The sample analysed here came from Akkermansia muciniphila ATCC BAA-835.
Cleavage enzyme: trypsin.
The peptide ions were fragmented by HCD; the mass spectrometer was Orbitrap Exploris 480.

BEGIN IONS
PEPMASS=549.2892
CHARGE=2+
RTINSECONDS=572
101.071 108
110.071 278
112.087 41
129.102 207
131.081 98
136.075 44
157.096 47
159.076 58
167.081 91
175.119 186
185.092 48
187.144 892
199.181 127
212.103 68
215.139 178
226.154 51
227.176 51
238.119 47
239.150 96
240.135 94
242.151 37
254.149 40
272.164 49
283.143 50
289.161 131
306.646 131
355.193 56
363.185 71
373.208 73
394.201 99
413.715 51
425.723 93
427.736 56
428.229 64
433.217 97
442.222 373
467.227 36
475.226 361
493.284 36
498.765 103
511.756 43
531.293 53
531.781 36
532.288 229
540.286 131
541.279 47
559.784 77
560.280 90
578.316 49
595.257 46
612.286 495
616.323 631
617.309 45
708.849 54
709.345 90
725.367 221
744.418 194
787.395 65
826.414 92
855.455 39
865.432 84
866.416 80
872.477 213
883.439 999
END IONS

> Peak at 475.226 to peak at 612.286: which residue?
gap=137.060; residue=histidine (H); residue mass=137.059

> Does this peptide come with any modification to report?
No modifications to list.

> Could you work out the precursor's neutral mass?
1096.564 Da, where the mass equals 2 times (m/z − 1.00728).

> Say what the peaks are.
y8 = 883.439 | a2 = 187.144 | y5 = 612.286 | y8^2 = 442.222 | y4 = 475.226 | imm(H) = 110.071 | y6 = 725.367 | y1 = 175.119 | b2 = 215.139 | p-H2O^2 = 540.286 | y2 = 289.161 | y5^2 = 306.646 | y9^2 = 498.765 | internal GT-CO = 131.081 | y8-H2O^2 = 433.217 | y7 = 826.414 | y8-H2O = 865.432 | y8-NH3 = 866.416 | b4 = 373.208 | y6^2 = 363.185 | internal GT = 159.076 | y7^2 = 413.715 | y5-NH3 = 595.257 | imm(R-NH3) = 112.087 | b3-H2O = 254.149

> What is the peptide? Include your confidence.
1. TIGTLHGENR (prob. 99%)

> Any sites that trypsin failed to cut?
None present.